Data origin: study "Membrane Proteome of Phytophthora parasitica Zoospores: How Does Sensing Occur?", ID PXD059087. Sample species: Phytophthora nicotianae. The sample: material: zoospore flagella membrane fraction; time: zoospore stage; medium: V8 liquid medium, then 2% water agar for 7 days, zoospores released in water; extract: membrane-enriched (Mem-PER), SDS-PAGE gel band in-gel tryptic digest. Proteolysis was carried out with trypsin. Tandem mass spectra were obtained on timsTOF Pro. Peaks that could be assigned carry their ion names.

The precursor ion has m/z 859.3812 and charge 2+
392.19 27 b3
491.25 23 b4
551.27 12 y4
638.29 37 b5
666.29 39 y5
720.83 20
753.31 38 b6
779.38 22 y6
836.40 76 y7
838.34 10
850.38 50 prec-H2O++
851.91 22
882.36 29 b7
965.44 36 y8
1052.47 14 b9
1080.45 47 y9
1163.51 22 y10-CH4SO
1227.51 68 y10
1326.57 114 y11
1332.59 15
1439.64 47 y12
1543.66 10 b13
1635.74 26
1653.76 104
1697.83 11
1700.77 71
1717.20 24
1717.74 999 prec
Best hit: YDIVM(ox)DEGLDQTM(ox)R [confident]
Calculated monoisotopic mass: 1716.7335 Da | Explained intensity: 85% | Bonds covered: 10 of 13 | Order not shown by the fragments: Y1-D2, Q11-M13